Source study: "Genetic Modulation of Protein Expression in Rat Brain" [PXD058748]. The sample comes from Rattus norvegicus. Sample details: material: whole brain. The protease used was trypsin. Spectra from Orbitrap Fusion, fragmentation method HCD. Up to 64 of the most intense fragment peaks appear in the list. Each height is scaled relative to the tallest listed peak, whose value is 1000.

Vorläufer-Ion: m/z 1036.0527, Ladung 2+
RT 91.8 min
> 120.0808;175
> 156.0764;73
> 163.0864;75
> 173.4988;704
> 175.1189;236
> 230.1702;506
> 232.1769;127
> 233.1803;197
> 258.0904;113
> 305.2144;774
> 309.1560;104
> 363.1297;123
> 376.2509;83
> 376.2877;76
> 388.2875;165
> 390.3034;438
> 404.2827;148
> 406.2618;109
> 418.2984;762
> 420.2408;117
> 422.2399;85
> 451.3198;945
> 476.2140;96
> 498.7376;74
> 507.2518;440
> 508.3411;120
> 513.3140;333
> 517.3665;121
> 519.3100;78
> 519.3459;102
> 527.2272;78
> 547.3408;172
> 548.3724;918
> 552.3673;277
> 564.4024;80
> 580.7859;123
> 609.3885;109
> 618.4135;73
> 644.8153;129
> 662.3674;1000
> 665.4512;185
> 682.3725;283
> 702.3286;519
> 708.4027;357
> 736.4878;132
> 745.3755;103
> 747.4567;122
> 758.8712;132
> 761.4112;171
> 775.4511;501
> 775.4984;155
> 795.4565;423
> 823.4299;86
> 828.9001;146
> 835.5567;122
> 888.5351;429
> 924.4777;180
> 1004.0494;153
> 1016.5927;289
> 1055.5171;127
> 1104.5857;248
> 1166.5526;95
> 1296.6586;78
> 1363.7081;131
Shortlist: {"(tmtpro)-LEDIIQMTDC(cam)PK(tmtpro)": "almost certain, 99%"}
Monoisotopic mass: 2070.0986 Da
Matched intensity: 49%
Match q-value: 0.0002
Fragment assignments: 451.3198 = y1 +K(tmtpro), 548.3724 = y2 +P, 708.4027 = y3 +C(cam), 823.4299 = y4 +D, 924.4777 = y5 +T, 1055.5171 = y6 +M, 1296.6586 = y8 +IQ, 418.2984 = b1 +(tmtpro)-L, 547.3408 = b2 +E, 662.3674 = b3 +D, 775.4511 = b4 +I, 888.5351 = b5 +I, 1016.5927 = b6 +Q, 1363.7081 = b9 +MTD, 1166.5526 = y7-17, 390.3034 = a1, 519.3459 = a2, 747.4567 = a4, 258.0904 = int. C(cam)P, 305.2144 = tag ion